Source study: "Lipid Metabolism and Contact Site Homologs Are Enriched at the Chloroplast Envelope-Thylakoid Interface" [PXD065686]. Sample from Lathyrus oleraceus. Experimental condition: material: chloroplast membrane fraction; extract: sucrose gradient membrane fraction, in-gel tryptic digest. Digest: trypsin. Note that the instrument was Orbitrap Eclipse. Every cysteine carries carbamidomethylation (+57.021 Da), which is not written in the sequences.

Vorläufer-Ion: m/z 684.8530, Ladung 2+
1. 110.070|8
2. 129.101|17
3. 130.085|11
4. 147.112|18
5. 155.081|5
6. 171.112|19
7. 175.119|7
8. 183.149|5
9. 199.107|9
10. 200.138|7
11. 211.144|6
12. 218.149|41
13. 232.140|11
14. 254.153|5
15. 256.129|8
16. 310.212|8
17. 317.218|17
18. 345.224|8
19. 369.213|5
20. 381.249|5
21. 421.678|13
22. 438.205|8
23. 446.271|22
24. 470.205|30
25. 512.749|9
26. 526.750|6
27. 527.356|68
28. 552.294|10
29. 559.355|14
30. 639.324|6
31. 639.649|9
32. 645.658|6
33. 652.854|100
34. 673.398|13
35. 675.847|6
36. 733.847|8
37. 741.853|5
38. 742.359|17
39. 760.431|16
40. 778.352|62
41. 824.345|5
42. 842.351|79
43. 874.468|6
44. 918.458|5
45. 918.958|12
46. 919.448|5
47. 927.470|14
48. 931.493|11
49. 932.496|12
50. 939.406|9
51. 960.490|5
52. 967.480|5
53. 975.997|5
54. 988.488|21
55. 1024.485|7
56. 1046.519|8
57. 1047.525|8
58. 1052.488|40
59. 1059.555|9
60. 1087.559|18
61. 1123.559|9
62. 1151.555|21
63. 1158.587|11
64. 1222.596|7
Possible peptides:
1. RPYYM[Oxidation]DPLVAK | 99%
Theoretical neutral mass: 1367.6908 Da
Matched intensity: 64%
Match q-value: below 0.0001
Protein: ATP-dependent Clp protease proteolytic subunit (KIW84_030541, A0A9D5AWC5)
Protein positions: 280-290
Order taken from the database: R1-D6
Matched peaks:
1. 110.070|8 unassigned
2. 129.101|17 y1-H2O
3. 130.085|11 y1-NH3
4. 147.112|18 y1
5. 155.081|5 unassigned
6. 171.112|19 unassigned
7. 175.119|7 unassigned
8. 183.149|5 unassigned
9. 199.107|9 unassigned
10. 200.138|7 y2-H2O
11. 211.144|6 unassigned
12. 218.149|41 y2
13. 232.140|11 unassigned
14. 254.153|5 unassigned
15. 256.129|8 unassigned
16. 310.212|8 internal PLV
17. 317.218|17 y3
18. 345.224|8 unassigned
19. 369.213|5 unassigned
20. 381.249|5 internal PLVA
21. 421.678|13 b6(2+)
22. 438.205|8 unassigned
23. 446.271|22 unassigned
24. 470.205|30 b7(2+)
25. 512.749|9 unassigned
26. 526.750|6 b8(2+)
27. 527.356|68 y5
28. 552.294|10 unassigned
29. 559.355|14 unassigned
30. 639.324|6 unassigned
31. 639.649|9 unassigned
32. 645.658|6 unassigned
33. 652.854|100 parent-CH4SO(2+)
34. 673.398|13 unassigned
35. 675.847|6 parent-H2O(2+)
36. 733.847|8 unassigned
37. 741.853|5 unassigned
38. 742.359|17 unassigned
39. 760.431|16 unassigned
40. 778.352|62 b6-CH4SO
41. 824.345|5 b6-H2O
42. 842.351|79 b6
43. 874.468|6 unassigned
44. 918.458|5 unassigned
45. 918.958|12 unassigned
46. 919.448|5 unassigned
47. 927.470|14 unassigned
48. 931.493|11 unassigned
49. 932.496|12 unassigned
50. 939.406|9 b7
51. 960.490|5 unassigned
52. 967.480|5 unassigned
53. 975.997|5 unassigned
54. 988.488|21 b8-CH4SO
55. 1024.485|7 unassigned
56. 1046.519|8 unassigned
57. 1047.525|8 unassigned
58. 1052.488|40 b8
59. 1059.555|9 unassigned
60. 1087.559|18 b9-CH4SO
61. 1123.559|9 a9
62. 1151.555|21 b9
63. 1158.587|11 b10-CH4SO
64. 1222.596|7 b10
Probable co-eluting peptide: TPGTLVHGNQDGNSNLTIGR/3 at m/z 684.35, with 175.119 [y1]; 199.107 [b2]; 232.140 [y2]; 256.129 [b3]; 345.224 [y3]; 446.271 [y4]; 559.355 [y5]; 673.398 [y6]; 760.431 [y7]; 931.493 [y9]; 1046.519 [y10]